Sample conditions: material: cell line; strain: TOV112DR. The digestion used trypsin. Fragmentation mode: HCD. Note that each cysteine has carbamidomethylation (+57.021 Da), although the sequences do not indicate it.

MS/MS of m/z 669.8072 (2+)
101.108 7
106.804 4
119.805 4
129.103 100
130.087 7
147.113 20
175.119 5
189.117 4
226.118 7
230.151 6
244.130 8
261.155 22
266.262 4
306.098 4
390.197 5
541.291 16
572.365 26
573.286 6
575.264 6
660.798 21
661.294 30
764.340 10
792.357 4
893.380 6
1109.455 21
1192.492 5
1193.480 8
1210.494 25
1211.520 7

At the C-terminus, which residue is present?
Residue: lysine (K).

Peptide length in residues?
It has 12 residues.

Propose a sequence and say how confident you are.
KTSEEGTSEENK 99%

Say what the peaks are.
a1 = 101.108, y1-H2O = 129.103, y1-NH3 = 130.087, y1 = 147.113, b2 = 230.151, y2-NH3 = 244.130, y2 = 261.155, y3 = 390.197, b5 = 575.264, prec-H2O²⁺ = 660.798, prec-NH3²⁺ = 661.294, y7 = 764.340, y8 = 893.380, y10 = 1109.455, b11 = 1192.492, y11-NH3 = 1193.480, y11 = 1210.494